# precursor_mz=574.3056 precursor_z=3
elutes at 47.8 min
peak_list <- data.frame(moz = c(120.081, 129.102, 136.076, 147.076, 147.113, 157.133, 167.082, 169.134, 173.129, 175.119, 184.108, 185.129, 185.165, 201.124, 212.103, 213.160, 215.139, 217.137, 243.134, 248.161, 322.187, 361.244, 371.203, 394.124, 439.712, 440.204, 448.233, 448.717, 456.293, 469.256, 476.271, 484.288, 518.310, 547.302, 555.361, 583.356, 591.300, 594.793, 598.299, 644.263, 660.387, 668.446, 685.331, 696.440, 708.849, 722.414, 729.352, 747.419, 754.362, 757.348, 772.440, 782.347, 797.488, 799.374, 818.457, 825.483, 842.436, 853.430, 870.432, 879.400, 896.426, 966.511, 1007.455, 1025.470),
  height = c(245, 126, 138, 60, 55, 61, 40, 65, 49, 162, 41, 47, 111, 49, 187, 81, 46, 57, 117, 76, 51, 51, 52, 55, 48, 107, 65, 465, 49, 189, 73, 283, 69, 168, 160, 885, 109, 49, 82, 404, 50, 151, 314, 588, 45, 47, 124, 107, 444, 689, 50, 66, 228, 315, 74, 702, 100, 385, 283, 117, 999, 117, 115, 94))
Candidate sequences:
#1 RDVLVLEPNSEFFR (prob. 0.99)
PTMs: none
Elemental formula: C78H121N21O23
Calculated monoisotopic mass: 1719.8944 Da
Error: +0.3 ppm
Explained intensity: 62%
Bonds covered: 11 of 13
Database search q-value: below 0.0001
From protein: Protein HflC (hflC1, Q0K970)
Protein positions: 269-282
Taxon: Cupriavidus necator
Measured neutral mass: 1719.895 Da
Residues the ladder does not order: R1-V3
Peak labels: 120.081 [imm. F], 175.119 [y1], 184.108 [int(PN-CO)], 185.165 [int(VL-CO)], 212.103 [int(PN)], 213.160 [int(VL)], 215.139 [int(LE-CO)], 243.134 [int(LE)], 322.187 [y2], 371.203 [b3], 439.712 [y7-H2O++], 440.204 [y7-NH3++], 448.717 [y7++], 456.293 [a4], 469.256 [y3], 484.288 [b4], 555.361 [a5], 583.356 [b5], 598.299 [y4], 668.446 [a6], 685.331 [y5], 696.440 [b6], 782.347 [y6-NH3], 797.488 [a7], 799.374 [y6], 825.483 [b7], 879.400 [y7-NH3], 896.426 [y7], 1007.455 [y8-H2O], 1025.470 [y8]
Likely co-fragmented peptide: DRGEDALIVYDDLTK, charge 3, m/z 574.96; its peaks: 147.113 [y1], 248.161 [y2], 361.244 [y3], 476.271 [y4], 591.300 [y5], 644.263 [b6], 754.362 [y6], 757.348 [b7], 853.430 [y7], 870.432 [b8], 966.511 [y8]

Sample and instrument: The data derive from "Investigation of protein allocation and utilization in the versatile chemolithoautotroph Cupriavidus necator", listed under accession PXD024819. The sample was prepared from Cupriavidus necator H16. The sample: strain: H16 (DSM 428); genome: GCA_000009285.2; material: whole cells; setting: chemostat steady state; medium: minimal medium, ammonium limitation (fructose carbon source); dilution rate: 0.25 per hour. The digest was prepared with trypsin. Instrument: Q Exactive HF (fragmentation by HCD).